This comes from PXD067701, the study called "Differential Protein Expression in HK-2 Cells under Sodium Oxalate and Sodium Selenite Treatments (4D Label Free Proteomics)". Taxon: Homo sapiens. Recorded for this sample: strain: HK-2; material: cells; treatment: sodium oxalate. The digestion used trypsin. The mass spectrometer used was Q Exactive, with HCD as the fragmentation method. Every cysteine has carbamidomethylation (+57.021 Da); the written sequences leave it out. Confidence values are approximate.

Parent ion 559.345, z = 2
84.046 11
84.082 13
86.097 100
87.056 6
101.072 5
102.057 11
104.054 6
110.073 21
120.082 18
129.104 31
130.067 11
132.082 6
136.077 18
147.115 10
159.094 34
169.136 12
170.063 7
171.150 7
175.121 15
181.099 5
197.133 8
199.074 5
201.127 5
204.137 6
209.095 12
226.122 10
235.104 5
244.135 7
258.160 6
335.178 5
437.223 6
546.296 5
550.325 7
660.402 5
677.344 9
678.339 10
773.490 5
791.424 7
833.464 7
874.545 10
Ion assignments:
- 147.115: y_1+ +K
- 204.137: y_2+ +G
- 335.178: y_3+ +M
- 660.402: y_6+ +VLL
- 773.490: y_7+ +L
- 874.545: y_8+ +T
- 244.135: b_2+ +DK
- 129.104: y_1-H2O+
- 226.122: b_2-H2O+
- 550.325: precursor-H2O++
- 84.082: Imm-K-NH3
- 86.097: Imm-L/I
- 104.054: Imm-M
Leading candidate: DKTLVLLMGK (90%)
Mods: none
Molecular formula: C50H92N12O14S
Theoretical neutral mass: 1116.6577 Da
Matched intensity: 44%
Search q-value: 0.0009
Source protein: Profilin-1 (PFN1, P07737)
Position in protein: 107-116
Protein's organism: Homo sapiens
Order not shown by the fragments: D1-K2, V5-L7